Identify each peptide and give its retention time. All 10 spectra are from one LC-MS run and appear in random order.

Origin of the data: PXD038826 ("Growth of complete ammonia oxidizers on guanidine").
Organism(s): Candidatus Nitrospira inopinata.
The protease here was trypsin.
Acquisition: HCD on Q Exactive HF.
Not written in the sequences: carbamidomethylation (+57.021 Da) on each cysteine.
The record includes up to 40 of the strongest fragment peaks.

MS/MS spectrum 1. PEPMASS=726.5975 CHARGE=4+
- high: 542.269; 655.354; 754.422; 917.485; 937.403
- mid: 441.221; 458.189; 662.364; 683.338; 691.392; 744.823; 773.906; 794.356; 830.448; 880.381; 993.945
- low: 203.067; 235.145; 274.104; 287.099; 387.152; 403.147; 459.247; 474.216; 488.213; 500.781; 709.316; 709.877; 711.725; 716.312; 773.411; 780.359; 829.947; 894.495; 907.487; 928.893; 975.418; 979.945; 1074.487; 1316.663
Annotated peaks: 441.221 (y3), 542.269 (y4), 655.354 (y5), 754.422 (y6), 917.485 (y7), 459.247 (y7^2+), 1316.663 (y11), 203.067 (b2), 274.104 (b3), 403.147 (b4), 975.418 (b9), 488.213 (b9^2+), 1074.487 (b10), 716.312 (b14^2+), 744.823 (b15^2+), 794.356 (b16^2+), 880.381 (b18^2+), 937.403 (b19^2+), 993.945 (b20^2+), 928.893 (b19-NH3^2+), 287.099 (GDN internal)
ID: SDAESKGYHVGDGQGVGDNIYVITHER
Estimated probability: 0.99
Eluted at 31.0 min

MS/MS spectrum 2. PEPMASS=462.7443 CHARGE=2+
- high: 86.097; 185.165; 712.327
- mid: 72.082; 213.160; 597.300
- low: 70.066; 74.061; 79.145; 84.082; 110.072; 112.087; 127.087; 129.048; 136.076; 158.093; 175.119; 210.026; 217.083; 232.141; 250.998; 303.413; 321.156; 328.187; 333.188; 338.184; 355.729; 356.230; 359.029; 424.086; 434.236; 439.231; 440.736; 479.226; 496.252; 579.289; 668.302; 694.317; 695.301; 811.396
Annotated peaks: 175.119 (y1), 338.184 (y2), 439.231 (y3), 496.252 (y4), 597.300 (y5), 712.327 (y6), 811.396 (y7), 213.160 (b2), 328.187 (b3), 158.093 (y1-NH3), 321.156 (y2-NH3), 479.226 (y4-NH3), 579.289 (y5-H2O), 694.317 (y6-H2O), 695.301 (y6-NH3), 185.165 (a2), 217.083 (DT internal), 72.082 (V immonium), 74.061 (T immonium), 86.097 (L/I immonium), 112.087 (R-NH3 immonium), 136.076 (Y immonium)
ID: LVDTGTYR
Estimated probability: 0.99
Eluted at 15.3 min

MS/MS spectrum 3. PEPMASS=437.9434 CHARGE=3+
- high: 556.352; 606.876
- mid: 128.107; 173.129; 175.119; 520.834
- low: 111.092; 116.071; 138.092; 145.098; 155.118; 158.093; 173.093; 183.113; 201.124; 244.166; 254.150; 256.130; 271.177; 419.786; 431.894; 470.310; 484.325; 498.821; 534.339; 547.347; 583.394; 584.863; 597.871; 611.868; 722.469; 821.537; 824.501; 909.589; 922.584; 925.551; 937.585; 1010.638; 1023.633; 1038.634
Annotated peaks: 175.119 (y1), 484.325 (y4), 583.394 (y5), 419.786 (y7^2+), 470.310 (y8^2+), 520.834 (y9^2+), 556.352 (y10^2+), 606.876 (y11^2+), 201.124 (b2), 925.551 (b9), 158.093 (y1-NH3), 271.177 (y2-NH3), 722.469 (y6-NH3), 821.537 (y7-NH3), 922.584 (y8-NH3), 1023.633 (y9-NH3), 547.347 (y10-H2O^2+), 597.871 (y11-H2O^2+), 183.113 (b2-H2O), 254.150 (b3-H2O), 173.129 (a2), 244.166 (a3), 145.098 (TA-CO internal), 173.093 (TA internal)
ID: VTATTVRVPVLR
Estimated probability: 0.99
Eluted at 26.4 min

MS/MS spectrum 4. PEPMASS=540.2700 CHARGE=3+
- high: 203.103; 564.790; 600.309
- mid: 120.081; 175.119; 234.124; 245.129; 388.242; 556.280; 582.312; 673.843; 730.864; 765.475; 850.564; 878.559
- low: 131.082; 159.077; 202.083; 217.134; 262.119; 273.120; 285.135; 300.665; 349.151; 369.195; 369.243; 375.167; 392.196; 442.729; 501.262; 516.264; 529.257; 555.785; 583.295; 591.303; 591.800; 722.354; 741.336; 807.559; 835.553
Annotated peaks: 175.119 (y1), 388.242 (y3), 300.665 (y5^2+), 369.195 (y6^2+), 442.729 (y7^2+), 516.264 (y8^2+), 564.790 (y9^2+), 600.309 (y10^2+), 673.843 (y11^2+), 730.864 (y12^2+), 159.077 (b2), 273.120 (b3), 582.312 (y5-H2O), 583.295 (y5-NH3), 555.785 (y9-H2O^2+), 556.280 (y9-NH3^2+), 591.303 (y10-H2O^2+), 591.800 (y10-NH3^2+), 722.354 (y12-NH3^2+), 131.082 (a2), 202.083 (SN internal), 217.134 (PF-CO internal), 234.124 (NF-CO internal), 245.129 (PF internal), 262.119 (NF internal), 285.135 (FH internal), 349.151 (SNF internal), 392.196 (PFF internal), 529.257 (PFFH internal), 741.336 (PFFHPD internal), 120.081 (F immonium)
ID: ASNFAPFFHPDGRR
Estimated probability: 0.99
Eluted at 27.1 min

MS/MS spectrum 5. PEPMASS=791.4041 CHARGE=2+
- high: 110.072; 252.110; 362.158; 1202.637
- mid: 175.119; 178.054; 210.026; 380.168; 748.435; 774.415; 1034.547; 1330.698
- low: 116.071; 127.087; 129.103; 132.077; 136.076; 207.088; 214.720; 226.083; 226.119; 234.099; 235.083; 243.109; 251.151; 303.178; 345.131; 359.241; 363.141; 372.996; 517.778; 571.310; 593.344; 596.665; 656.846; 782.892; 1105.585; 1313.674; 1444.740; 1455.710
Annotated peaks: 175.119 (y1), 593.344 (y5), 1034.547 (y9), 517.778 (y9^2+), 1105.585 (y10), 1202.637 (y11), 1330.698 (y12), 1444.740 (y13), 252.110 (b2), 380.168 (b3), 1313.674 (y12-NH3), 234.099 (b2-H2O), 235.083 (b2-NH3), 362.158 (b3-H2O), 363.141 (b3-NH3), 782.892 (prec-NH3^2+), 226.119 (QP internal), 243.109 (NQ internal), 110.072 (H immonium), 136.076 (Y immonium)
ID: HNQPAPNMVLAYAR
Estimated probability: 0.99
Eluted at 28.3 min

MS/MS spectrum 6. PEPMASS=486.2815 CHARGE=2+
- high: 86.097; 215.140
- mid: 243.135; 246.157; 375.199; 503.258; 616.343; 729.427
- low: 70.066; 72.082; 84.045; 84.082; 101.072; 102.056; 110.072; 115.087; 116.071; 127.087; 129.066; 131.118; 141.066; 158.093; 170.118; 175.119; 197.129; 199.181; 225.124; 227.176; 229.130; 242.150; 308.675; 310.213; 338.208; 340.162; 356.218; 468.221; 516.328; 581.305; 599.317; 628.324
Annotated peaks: 175.119 (y1), 246.157 (y2), 375.199 (y3), 503.258 (y4), 616.343 (y5), 308.675 (y5^2+), 729.427 (y6), 243.135 (b2), 356.218 (b3), 158.093 (y1-NH3), 229.130 (y2-NH3), 599.317 (y5-NH3), 225.124 (b2-H2O), 338.208 (b3-H2O), 102.056 (a1), 215.140 (a2), 199.181 (LL-CO internal), 227.176 (LL internal), 242.150 (LQ internal), 84.045 (E-H2O immonium), 86.097 (L/I immonium), 101.072 (Q immonium)
ID: ELLLQEAR
Estimated probability: 0.99
Eluted at 27.0 min

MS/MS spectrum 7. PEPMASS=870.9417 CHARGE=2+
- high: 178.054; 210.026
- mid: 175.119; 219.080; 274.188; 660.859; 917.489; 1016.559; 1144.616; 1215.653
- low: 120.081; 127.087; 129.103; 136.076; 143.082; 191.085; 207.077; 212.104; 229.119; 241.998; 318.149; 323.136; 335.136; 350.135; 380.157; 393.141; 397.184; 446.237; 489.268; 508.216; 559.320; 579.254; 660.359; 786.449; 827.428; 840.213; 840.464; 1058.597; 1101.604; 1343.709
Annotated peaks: 175.119 (y1), 274.188 (y2), 446.237 (y4), 559.320 (y5), 786.449 (y7), 917.489 (y8), 1016.559 (y9), 1144.616 (y10), 1215.653 (y11), 1343.709 (y12), 380.157 (b4-H2O), 508.216 (b5-H2O), 579.254 (b6-H2O), 397.184 (GPNQ internal)
ID: EGPNQAQVMNIIGDVR
Estimated probability: 0.99
Eluted at 47.7 min

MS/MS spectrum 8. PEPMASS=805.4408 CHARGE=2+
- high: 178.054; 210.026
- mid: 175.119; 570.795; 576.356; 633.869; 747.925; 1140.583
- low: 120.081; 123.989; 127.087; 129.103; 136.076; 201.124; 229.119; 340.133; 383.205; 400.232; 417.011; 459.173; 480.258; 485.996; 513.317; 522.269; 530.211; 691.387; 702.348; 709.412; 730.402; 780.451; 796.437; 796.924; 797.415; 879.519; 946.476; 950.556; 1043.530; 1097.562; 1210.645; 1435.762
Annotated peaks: 175.119 (y1), 400.232 (y4), 513.317 (y5), 576.356 (y12^2+), 633.869 (y13^2+), 691.387 (y14^2+), 747.925 (y15^2+), 229.119 (b2), 459.173 (b4), 530.211 (b5), 1097.562 (b11), 1210.645 (b12), 1435.762 (b15), 383.205 (y4-NH3), 709.412 (y7-NH3), 780.451 (y8-NH3), 879.519 (y9-NH3), 950.556 (y10-NH3), 201.124 (a2), 796.437 (prec-H2O^2+), 796.924 (prec-NH3^2+)
ID: DLDDAIAVAGRIPGAR
Estimated probability: 0.99
Eluted at 44.7 min

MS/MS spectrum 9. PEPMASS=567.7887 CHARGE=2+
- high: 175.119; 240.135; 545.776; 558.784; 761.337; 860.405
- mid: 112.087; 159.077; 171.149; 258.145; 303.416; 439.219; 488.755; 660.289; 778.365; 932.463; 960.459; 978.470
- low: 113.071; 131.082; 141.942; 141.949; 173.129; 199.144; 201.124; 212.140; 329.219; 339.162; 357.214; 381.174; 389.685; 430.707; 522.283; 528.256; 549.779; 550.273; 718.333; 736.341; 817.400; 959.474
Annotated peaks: 175.119 (y1), 339.162 (y5^2+), 778.365 (y6), 389.685 (y6^2+), 439.219 (y7^2+), 488.755 (y8^2+), 159.077 (b2), 258.145 (b3), 357.214 (b4), 960.459 (b9), 660.289 (y5-NH3), 761.337 (y6-NH3), 381.174 (y6-NH3^2+), 860.405 (y7-NH3), 430.707 (y7-NH3^2+), 959.474 (y8-NH3), 240.135 (b3-H2O), 131.082 (a2), 329.219 (a4), 932.463 (a9), 558.784 (prec-H2O^2+), 171.149 (VV-CO internal), 173.129 (TV-CO internal), 199.144 (VV internal), 201.124 (TV internal), 112.087 (R-NH3 immonium)
ID: GTVVTGRCER
Estimated probability: 0.99
Eluted at 9.0 min

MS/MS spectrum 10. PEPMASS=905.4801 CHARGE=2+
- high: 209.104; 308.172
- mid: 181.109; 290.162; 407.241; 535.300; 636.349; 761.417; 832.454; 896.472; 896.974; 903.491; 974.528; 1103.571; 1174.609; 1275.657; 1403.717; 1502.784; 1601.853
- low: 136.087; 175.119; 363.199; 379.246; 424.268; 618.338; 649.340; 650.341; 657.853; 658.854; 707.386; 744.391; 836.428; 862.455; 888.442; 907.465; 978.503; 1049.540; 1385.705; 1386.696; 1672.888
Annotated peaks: 175.119 (y1), 363.199 (y3), 761.417 (y7), 832.454 (y8), 903.491 (y9), 974.528 (y10), 1103.571 (y11), 1174.609 (y12), 1275.657 (y13), 1403.717 (y14), 1502.784 (y15), 1601.853 (y16), 1672.888 (y17), 209.104 (b2), 308.172 (b3), 407.241 (b4), 535.300 (b5), 636.349 (b6), 707.386 (b7), 836.428 (b8), 907.465 (b9), 978.503 (b10), 1049.540 (b11), 744.391 (y7-NH3), 1385.705 (y14-H2O), 1386.696 (y14-NH3), 290.162 (b3-H2O), 618.338 (b6-H2O), 181.109 (a2), 379.246 (a4), 896.472 (prec-H2O^2+), 896.974 (prec-NH3^2+)
ID: HAVVQTAEAAAPTSLSTR
Estimated probability: 0.99
Eluted at 22.4 min